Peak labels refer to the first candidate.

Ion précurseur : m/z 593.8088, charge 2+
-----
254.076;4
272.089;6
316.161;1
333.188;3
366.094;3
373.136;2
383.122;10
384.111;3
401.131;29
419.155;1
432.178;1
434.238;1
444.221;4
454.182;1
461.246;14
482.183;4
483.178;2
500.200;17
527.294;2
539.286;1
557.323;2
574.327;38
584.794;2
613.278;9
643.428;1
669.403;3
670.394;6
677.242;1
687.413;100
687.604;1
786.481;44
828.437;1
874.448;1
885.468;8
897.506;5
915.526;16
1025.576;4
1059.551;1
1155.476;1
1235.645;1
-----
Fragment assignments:
  333.188 y3 +TGR
  461.246 y4 +Q
  574.327 y5 +L
  687.413 y6 +L
  786.481 y7 +V
  915.526 y8 +E
  272.089 b2 +[+27.9949]-DQ
  401.131 b3 +E
  500.200 b4 +V
  613.278 b5 +L
  316.161 y3-NH3
  444.221 y4-NH3
  669.403 y6-H2O
  670.394 y6-NH3
  897.506 y8-H2O
  1025.576 y9-H2O
  254.076 b2-H2O
  383.122 b3-H2O
  482.183 b4-H2O
  483.178 b4-NH3
  373.136 a3
  584.794 precursor-H2O^2+
Match: [+27.9949]-DQEVLLQTGR
Match probability: 75%

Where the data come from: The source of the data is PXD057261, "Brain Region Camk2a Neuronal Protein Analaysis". Sample from Mus musculus. Sample details: extract: BONCAT-labelled protein enrichment (DBCO beads). The digesting enzyme was trypsin. Spectra were acquired on timsTOF Pro.